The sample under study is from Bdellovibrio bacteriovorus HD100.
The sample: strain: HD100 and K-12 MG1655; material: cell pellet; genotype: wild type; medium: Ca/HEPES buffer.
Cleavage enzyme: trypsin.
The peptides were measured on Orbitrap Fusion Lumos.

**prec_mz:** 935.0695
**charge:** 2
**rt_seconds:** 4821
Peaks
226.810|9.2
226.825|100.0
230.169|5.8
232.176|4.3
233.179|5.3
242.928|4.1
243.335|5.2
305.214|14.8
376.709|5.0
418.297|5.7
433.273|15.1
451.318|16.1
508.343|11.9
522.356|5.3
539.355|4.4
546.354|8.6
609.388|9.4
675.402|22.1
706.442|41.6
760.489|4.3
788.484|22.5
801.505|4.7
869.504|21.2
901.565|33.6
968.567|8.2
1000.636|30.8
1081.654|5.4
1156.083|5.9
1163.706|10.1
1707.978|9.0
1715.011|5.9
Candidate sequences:
1) [TMTpro]-QIEILVYPTGK[TMTpro] (99%)
Modifications: a TMTpro tag on the N-terminus and a TMTpro tag on K11
Calculated mass: 1868.1268 Da
Error: -1.3 ppm
Share of listed intensity explained: 61%
Cleavages seen: 10 of 10
Precursor neutral mass: 1868.124 Da
Peak annotations:
305.214  tag ion
433.273  b1
451.318  y1
508.343  y2
546.354  b2
609.388  y3
675.402  b3
706.442  y4
760.489  a4
788.484  b4
869.504  y5
901.565  b5
968.567  y6
1000.636  b6
1081.654  y7
1163.706  b7